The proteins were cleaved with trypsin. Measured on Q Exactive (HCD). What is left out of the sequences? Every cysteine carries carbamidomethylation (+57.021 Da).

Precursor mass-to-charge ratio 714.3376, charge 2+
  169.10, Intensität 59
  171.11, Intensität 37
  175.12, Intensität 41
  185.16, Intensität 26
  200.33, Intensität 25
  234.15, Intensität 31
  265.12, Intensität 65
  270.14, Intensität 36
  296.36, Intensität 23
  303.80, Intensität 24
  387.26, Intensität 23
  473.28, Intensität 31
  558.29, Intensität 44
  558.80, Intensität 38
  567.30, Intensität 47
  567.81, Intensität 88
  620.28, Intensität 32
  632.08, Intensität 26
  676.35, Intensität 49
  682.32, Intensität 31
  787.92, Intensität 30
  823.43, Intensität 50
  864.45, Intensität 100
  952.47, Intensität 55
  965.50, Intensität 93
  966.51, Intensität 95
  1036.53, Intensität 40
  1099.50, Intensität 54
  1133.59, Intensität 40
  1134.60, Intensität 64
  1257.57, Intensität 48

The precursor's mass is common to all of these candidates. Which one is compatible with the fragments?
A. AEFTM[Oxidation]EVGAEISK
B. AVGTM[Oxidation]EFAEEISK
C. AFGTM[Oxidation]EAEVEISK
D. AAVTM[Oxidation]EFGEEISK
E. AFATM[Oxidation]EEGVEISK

Final answer: B, AVGTM[Oxidation]EFAEEISK.

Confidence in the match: 99%
Fragment assignments:
- 171.11: b2
- 234.15: y2
- 620.28: y11-H2O++
- 676.35: y6
- 823.43: y7
- 952.47: y8
- 1099.50: y9
- 1257.57: y11